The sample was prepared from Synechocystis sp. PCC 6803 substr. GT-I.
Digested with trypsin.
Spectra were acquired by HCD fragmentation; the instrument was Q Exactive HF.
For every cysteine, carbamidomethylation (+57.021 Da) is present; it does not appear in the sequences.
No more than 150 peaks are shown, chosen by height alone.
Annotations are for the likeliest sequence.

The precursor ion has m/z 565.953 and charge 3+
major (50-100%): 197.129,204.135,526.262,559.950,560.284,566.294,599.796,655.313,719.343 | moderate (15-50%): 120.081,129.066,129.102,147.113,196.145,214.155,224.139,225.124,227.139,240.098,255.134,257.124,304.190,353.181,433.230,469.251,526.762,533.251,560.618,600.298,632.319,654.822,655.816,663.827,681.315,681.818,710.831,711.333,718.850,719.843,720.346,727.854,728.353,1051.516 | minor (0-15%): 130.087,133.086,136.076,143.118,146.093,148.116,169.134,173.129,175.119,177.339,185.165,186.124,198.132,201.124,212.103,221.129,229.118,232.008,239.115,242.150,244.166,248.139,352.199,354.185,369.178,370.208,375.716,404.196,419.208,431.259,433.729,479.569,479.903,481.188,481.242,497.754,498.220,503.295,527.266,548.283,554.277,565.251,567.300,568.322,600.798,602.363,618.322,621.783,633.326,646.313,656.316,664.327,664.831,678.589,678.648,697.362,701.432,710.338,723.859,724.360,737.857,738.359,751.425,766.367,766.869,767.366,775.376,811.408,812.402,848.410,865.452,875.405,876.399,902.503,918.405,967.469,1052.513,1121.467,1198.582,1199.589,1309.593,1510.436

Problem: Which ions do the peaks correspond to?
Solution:
120.08 → immonium F
129.10 → y1-H2O
130.09 → y1-NH3
136.08 → immonium Y
147.11 → y1
148.12 → y1 iso1
186.12 → y2-H2O
204.14 → y2
214.16 → a2
224.14 → b2-H2O
225.12 → b2-NH3
242.15 → b2
257.12 → internal QQ
352.20 → b3-H2O
353.18 → b3-NH3
354.19 → b3-NH3 iso1
370.21 → b3
375.72 → y7^2
404.20 → internal QQF
431.26 → y5
433.23 → y8^2
433.73 → y8^2 iso1
481.24 → b4-NH3
497.75 → y9^2
526.26 → y10^2
526.76 → y10^2 iso1
527.27 → y10^2 iso2
559.95 → parent-H2O^3
560.28 → parent-H2O^3 iso1
560.62 → parent-H2O^3 iso2
599.80 → y11^2
600.30 → y11^2 iso1
600.80 → y11^2 iso2
654.82 → y12-H2O^2
655.31 → y12-NH3^2
655.82 → y12-NH3^2 iso1
656.32 → y12-NH3^2 iso2
663.83 → y12^2
664.33 → y12^2 iso1
664.83 → y12^2 iso2
681.32 → b12-H2O^2
681.82 → b12-H2O^2 iso1
718.85 → y13-H2O^2
719.34 → y13-NH3^2
719.84 → y13-NH3^2 iso1
720.35 → y13-NH3^2 iso2
727.85 → y13^2
728.35 → y13^2 iso1
737.86 → b13-H2O^2
738.36 → b13-H2O^2 iso1
766.37 → b14-H2O^2
766.87 → b14-H2O^2 iso1
767.37 → b14-H2O^2 iso2
775.38 → b14^2
865.45 → y8
1051.52 → y10
1052.51 → y10 iso1
1198.58 → y11
1199.59 → y11 iso1

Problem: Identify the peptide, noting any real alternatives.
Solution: QIQQFGEDRYGGIGK [99%]
Probably mixed in: LDNSVVTQVR (2+), giving y1 175.12, b2 229.12, y4 503.30, y5 602.36, y6 701.43, y8 902.50